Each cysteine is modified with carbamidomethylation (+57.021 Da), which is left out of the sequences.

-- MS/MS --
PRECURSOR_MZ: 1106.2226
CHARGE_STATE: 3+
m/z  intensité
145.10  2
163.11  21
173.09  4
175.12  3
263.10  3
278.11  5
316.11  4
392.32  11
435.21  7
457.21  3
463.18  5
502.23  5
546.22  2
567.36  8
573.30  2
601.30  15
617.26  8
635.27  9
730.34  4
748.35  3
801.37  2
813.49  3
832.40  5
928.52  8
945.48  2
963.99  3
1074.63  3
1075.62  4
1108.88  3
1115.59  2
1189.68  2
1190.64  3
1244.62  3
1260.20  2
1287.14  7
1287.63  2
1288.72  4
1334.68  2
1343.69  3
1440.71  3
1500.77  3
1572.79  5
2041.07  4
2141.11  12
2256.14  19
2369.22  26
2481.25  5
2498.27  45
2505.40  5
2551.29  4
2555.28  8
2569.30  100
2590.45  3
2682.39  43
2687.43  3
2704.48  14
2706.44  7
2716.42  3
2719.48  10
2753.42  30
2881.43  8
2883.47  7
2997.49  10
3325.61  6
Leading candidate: TAFDEAIAELDTLSEESYK[Methyl]DSTLIMQLLR
Conf.: very low, 20%
Not ruled out: TAFDEAIAELDTLSE[Methyl]ESYKDSTLIMQLLR, very low, 5%; TAFDEAIAELDTLSEE[Methyl]SYKDSTLIMQLLR, very low, 5%; TAFDEAIAELDTLSEESYKD[Methyl]STLIMQLLR, very low, 5%
The site of the modification is ambiguous.
Measured neutral mass: 3315.646 Da
Assigned peaks, assuming the first: a2 at 145.10 | b2 at 173.09 | y1 at 175.12 | int FD at 263.10 | int DEA at 316.11 | int AFDE at 463.18 | b5-H2O at 546.22 | b6-H2O at 617.26 | b6 at 635.27 | b7-H2O at 730.34 | b7 at 748.35 | b8-H2O at 801.37 | y16^2+ at 963.99 | y9 at 1074.63 | y27^2+ at 1572.79 | y18 at 2141.11 | y19 at 2256.14 | y20 at 2369.22 | y21-NH3 at 2481.25 | y21 at 2498.27 | y22-H2O at 2551.29 | y22 at 2569.30 | y23 at 2682.39 | y24 at 2753.42 | y26 at 2997.49

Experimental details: Species of origin: Homo sapiens. The enzyme used for digestion was trypsin. The instrument was Q Exactive.